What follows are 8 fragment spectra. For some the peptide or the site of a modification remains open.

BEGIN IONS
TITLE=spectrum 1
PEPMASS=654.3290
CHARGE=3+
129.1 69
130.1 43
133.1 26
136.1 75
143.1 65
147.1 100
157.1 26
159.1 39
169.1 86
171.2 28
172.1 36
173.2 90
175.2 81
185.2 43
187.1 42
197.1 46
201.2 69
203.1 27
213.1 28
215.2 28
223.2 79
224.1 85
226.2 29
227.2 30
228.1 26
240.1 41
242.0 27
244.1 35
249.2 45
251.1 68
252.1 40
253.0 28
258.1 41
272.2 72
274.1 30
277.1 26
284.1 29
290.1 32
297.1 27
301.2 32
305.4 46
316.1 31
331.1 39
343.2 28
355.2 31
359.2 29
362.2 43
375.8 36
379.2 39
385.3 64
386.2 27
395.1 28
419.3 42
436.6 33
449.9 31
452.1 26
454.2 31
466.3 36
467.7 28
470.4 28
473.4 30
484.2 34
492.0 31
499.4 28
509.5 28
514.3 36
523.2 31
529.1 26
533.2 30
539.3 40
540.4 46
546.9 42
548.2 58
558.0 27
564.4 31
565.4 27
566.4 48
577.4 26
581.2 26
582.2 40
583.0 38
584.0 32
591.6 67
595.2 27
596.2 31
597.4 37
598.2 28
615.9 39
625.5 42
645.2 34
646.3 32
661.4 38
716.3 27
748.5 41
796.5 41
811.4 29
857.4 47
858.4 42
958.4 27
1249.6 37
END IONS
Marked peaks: nothing assigned
Best hit: no reliable match
Measured neutral mass: 1959.965 Da

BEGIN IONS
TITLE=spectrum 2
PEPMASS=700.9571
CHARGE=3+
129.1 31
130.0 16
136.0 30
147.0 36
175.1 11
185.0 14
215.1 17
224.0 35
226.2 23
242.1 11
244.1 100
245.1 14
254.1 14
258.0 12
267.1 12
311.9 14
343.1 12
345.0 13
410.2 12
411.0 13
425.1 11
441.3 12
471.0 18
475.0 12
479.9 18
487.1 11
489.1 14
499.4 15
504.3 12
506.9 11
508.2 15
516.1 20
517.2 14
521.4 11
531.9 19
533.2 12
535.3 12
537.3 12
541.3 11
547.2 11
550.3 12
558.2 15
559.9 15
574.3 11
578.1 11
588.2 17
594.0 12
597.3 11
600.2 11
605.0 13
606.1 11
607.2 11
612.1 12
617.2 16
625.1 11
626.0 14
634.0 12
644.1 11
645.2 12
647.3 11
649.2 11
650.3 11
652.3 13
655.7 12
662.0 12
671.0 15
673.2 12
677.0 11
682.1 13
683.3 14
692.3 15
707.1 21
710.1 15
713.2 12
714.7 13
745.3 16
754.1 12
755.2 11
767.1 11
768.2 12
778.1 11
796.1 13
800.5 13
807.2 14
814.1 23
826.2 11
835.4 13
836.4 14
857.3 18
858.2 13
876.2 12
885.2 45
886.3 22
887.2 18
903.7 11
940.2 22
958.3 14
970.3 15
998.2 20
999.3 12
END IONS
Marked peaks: nothing assigned
Best hit: no confident match
Measured neutral mass: 2099.849 Da

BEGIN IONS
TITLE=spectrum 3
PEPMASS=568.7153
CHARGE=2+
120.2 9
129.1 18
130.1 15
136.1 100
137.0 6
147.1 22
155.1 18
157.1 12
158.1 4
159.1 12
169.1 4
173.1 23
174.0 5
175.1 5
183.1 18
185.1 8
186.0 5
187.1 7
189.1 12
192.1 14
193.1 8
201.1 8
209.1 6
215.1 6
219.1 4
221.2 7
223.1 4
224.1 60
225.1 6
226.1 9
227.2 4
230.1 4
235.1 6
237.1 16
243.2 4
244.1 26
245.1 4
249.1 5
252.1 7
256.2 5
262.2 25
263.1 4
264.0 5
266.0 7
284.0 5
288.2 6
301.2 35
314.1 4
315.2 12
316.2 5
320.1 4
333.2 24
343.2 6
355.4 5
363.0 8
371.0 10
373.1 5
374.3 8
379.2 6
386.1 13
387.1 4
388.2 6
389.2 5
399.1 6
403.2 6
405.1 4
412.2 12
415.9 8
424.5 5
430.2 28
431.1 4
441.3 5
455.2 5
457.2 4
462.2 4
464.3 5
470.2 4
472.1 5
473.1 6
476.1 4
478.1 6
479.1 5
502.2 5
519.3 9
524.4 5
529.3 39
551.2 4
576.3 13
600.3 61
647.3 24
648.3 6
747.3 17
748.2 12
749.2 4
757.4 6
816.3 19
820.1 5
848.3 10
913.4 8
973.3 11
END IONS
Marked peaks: nothing assigned
Best hit: not identified
Measured neutral mass: 1135.416 Da

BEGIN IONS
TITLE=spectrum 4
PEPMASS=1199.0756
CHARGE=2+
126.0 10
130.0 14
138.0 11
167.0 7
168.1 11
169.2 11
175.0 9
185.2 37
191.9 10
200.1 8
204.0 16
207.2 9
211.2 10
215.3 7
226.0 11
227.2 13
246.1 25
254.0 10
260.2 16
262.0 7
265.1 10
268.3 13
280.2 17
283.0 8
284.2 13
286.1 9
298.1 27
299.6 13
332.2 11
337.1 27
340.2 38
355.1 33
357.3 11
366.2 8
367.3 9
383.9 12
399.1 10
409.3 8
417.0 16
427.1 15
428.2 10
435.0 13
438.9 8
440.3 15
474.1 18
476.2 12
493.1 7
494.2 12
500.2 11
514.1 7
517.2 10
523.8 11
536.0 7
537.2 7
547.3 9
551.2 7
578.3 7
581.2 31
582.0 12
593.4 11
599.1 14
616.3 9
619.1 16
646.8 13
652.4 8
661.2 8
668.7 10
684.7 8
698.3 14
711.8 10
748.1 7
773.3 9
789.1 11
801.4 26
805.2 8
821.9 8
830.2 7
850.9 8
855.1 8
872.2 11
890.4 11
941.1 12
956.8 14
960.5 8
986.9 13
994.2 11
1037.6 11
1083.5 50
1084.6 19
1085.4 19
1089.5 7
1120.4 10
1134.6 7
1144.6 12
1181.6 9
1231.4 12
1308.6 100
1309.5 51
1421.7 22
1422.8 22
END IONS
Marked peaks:
y1 175.0
y2 246.1
y7 801.4
y10 1083.5
y12 1308.6
y13 1421.7
b2 185.2
b3 286.1
b10 1089.5
b2-H2O 167.0
b4-H2O 355.1
b6-H2O 551.2
b7-H3PO4 652.4
y10 isotope 1084.6
y12 isotope 1309.5
y13 isotope 1422.8
Best hit: SPTSPVT(+79.97)PELPQPNAPTEVEAR [0.55]; else SPTS(+79.97)PVTPELPQPNAPTEVEAR [0.25]; else S(+79.97)PTSPVTPELPQPNAPTEVEAR [0.15]
The site of the modification is ambiguous.
Measured neutral mass: 2396.137 Da

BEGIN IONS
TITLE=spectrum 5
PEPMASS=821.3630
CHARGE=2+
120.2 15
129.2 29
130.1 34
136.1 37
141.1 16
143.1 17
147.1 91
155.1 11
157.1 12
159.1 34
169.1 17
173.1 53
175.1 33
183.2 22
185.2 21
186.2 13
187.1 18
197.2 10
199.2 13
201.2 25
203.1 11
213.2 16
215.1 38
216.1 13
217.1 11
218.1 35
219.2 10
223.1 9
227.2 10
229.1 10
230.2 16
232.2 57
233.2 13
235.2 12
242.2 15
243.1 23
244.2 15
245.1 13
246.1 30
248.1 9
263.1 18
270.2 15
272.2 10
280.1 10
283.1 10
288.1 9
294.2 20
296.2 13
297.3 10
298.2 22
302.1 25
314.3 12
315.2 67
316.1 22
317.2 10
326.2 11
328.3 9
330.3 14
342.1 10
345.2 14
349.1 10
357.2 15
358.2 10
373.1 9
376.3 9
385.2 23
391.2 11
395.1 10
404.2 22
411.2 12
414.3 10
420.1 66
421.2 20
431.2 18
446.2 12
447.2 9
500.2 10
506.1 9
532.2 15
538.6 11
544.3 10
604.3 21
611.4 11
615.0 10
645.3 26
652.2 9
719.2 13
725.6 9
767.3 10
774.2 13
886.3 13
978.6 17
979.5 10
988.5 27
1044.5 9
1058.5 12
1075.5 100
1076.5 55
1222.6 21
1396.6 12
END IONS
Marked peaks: nothing assigned
Best hit: unassigned
Measured neutral mass: 1640.711 Da

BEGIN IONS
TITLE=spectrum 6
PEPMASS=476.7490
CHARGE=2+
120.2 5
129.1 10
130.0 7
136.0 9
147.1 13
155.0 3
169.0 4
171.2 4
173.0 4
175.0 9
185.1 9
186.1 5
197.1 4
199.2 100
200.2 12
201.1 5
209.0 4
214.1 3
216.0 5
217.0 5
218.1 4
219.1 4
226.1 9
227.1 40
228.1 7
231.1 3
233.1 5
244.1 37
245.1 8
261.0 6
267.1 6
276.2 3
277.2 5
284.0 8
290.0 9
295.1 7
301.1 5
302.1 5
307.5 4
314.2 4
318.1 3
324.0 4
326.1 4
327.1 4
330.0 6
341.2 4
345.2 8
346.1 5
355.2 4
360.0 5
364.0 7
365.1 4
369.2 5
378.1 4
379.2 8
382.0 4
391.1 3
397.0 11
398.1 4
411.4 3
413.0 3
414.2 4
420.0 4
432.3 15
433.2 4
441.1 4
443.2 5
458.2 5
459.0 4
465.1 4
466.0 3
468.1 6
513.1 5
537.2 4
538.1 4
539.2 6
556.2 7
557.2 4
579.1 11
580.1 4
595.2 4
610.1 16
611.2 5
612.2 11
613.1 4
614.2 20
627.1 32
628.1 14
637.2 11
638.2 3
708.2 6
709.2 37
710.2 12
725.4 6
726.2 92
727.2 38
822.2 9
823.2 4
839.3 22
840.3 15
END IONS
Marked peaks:
y1 147.1
y2 244.1
y3 341.2
y5 579.1
y5^2 290.0
y6 726.2
y7 839.3
b2 227.1
b5 612.2
b6 709.2
y1-H2O 129.1
y2-H2O 226.1
b2-H2O 209.0
b4-H2O 537.2
a2 199.2
y5 isotope 580.1
b5 isotope 613.1
b6 isotope 710.2
y6 isotope 727.2
Best hit: LLFT(+79.97)GPPK [0.99]
Matched intensity: 48%
Bonds covered: 6 of 7
Measured neutral mass: 951.483 Da

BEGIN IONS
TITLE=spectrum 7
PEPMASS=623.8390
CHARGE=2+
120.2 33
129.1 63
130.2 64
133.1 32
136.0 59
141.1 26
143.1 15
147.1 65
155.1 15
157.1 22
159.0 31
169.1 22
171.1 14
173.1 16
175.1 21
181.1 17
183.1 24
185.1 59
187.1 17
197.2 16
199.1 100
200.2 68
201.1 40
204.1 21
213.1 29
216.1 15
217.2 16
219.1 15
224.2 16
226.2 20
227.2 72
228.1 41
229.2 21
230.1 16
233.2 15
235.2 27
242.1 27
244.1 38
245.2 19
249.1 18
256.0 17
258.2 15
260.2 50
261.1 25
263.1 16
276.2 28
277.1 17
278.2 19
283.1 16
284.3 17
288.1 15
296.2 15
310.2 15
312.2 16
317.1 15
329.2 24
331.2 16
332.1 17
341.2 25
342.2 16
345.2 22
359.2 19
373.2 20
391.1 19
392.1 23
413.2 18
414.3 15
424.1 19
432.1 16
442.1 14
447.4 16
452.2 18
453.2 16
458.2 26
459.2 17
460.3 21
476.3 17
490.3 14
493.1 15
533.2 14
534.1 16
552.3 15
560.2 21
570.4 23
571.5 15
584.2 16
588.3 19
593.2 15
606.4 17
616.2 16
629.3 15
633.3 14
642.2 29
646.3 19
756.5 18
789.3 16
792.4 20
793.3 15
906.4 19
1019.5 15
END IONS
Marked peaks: nothing assigned
Best hit: not identified
Measured neutral mass: 1245.663 Da

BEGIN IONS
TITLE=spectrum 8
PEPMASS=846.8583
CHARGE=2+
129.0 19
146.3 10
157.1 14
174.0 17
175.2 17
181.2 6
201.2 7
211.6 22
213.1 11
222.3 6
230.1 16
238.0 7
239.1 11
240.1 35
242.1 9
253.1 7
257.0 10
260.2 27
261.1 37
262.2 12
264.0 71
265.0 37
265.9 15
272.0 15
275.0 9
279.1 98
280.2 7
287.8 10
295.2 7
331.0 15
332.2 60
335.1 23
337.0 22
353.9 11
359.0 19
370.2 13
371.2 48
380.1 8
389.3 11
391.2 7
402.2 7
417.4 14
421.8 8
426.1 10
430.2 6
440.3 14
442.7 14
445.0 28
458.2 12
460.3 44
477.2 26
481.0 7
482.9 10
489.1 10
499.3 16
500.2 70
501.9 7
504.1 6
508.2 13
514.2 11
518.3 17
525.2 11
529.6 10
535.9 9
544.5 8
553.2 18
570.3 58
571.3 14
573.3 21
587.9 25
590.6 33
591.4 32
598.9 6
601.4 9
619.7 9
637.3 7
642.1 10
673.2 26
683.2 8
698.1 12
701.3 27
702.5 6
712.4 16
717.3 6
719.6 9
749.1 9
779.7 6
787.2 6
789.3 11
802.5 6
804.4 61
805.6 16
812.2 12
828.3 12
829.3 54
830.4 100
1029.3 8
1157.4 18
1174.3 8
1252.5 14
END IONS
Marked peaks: nothing assigned
Best hit: no confident match
Measured neutral mass: 1691.702 Da

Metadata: The biological material was derived from Mus musculus. The measurements were made on Orbitrap Fusion Lumos. Fragment masses are of low resolution, good to about 0.5 m/z.